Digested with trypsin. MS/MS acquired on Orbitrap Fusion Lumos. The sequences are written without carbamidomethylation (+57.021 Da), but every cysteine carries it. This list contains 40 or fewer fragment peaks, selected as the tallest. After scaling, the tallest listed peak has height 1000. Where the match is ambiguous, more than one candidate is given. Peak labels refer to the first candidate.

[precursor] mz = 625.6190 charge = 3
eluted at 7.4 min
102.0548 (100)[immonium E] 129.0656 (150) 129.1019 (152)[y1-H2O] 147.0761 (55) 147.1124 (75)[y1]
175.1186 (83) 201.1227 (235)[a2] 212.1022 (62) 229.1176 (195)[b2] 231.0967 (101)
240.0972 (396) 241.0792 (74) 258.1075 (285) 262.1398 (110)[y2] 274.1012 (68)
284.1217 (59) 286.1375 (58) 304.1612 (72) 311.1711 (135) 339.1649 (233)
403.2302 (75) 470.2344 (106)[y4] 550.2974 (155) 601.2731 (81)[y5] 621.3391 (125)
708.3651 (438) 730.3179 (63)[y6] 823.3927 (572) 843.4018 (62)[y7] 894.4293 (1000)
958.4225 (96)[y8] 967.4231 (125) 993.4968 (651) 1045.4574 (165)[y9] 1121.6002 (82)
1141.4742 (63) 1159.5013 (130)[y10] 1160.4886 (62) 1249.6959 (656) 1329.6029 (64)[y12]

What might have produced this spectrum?
1. VETSEGLNSDLEMHADK [0.99]

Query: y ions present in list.
y1, y2, y4, y5, y6, y7, y8, y9, y10 and y12.

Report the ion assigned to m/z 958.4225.
m/z 958.4225 is due to y8, that is, the last 8 residues (DLEMHADK), charge 1+.

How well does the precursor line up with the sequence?
Using the theoretical m/z of 625.6194, one obtains an error of -0.6 ppm.

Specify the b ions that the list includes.
b2.